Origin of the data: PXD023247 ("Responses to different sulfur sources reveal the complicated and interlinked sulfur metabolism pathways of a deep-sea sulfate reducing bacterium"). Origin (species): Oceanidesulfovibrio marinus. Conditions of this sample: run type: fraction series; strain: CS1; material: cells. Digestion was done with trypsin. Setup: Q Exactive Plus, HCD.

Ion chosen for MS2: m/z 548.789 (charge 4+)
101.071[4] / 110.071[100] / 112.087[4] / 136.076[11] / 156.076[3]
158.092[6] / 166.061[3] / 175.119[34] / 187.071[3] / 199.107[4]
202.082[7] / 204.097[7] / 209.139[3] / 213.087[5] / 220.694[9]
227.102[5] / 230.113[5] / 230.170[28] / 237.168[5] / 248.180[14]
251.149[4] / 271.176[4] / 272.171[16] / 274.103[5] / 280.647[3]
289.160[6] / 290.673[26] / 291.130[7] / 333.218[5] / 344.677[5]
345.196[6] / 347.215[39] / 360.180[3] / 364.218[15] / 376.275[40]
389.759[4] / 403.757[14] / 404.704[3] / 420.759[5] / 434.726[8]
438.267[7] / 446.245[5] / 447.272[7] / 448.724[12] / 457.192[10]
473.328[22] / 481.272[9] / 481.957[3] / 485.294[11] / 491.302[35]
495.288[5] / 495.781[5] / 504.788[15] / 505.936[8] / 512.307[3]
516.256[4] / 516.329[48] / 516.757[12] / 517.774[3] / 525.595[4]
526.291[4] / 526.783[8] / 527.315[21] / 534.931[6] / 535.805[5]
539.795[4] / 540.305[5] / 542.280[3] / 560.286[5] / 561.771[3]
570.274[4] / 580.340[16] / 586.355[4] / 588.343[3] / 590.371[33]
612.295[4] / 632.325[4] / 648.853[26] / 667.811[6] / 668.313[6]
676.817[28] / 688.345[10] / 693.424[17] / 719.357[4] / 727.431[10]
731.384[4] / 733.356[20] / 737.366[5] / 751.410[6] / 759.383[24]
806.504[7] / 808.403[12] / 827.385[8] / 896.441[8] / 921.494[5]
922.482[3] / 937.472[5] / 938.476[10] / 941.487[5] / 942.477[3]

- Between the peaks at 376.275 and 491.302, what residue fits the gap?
  The interval measures 115.027 and matches aspartate (D), residue mass 115.027.

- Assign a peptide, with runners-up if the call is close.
  (+229.16)-SENQAHPETEIHVDK(+229.16) 99%

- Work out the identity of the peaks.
  y1 (376.28), y2 (491.30), y3 (590.37), y4 (727.43), y4++ (364.22), y5++ (420.76), y7++ (535.81), y9++ (648.85), y14++ (938.48), b2 (446.25), b3 (560.29), b4 (688.35), b5 (759.38), b6 (896.44), b6++ (448.72), b8++ (561.77), b9++ (612.30), b10++ (676.82), b11++ (733.36), b12+++ (534.93), b3-H2O (542.28), b10-H2O++ (667.81), precursor+++ (731.38), internal-PE-CO (199.11), internal-PE (227.10), internal-IH (251.15), internal-PETE (457.19), internal-PETEI (570.27), imm. Q (101.07), imm. H (110.07), tag ion (230.17), b10-H2O++ M+1 (668.31)
Probably co-isolated: (+229.16)-DYTQAIR [z=2] - y1 (175.12), y5 (588.34), b4 (737.37), y6 (751.41), b5 (808.40)